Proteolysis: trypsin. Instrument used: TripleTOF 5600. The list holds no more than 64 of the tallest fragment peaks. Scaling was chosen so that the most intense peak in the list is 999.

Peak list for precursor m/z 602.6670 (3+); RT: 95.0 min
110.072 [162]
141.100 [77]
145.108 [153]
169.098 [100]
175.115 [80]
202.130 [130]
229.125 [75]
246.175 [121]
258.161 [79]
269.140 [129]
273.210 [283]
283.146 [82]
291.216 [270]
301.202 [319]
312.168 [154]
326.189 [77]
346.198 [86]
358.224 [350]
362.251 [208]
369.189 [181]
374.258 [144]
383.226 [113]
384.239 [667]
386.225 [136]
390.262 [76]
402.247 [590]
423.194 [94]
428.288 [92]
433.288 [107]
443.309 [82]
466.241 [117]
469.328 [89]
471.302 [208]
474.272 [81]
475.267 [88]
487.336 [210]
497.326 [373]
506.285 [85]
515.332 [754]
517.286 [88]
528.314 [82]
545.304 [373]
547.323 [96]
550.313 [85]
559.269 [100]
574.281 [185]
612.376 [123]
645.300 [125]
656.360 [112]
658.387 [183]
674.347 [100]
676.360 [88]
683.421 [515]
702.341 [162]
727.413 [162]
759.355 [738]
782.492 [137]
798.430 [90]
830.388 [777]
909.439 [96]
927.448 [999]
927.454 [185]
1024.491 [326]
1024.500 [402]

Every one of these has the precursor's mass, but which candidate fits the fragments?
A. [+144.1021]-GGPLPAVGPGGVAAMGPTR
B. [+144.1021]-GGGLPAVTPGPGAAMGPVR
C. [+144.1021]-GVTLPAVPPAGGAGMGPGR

C

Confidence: 0.99
Peak assignments:
whole tag 145.108
PA internal 169.098
b(1) 202.130
a(2) 273.210
b(2) 301.202
y(3)-NH3 312.168
y(4)-NH3 369.189
a(3) 374.258
TLPA internal 383.226
b(3)-H2O 384.239
b(3) 402.247
a(4) 487.336
b(4)-H2O 497.326
b(4) 515.332
y(6) 574.281
b(5) 612.376
b(6) 683.421
y(8) 702.341
y(9) 759.355
b(7) 782.492
y(10) 830.388
y(11) 927.448
y(12) 1024.500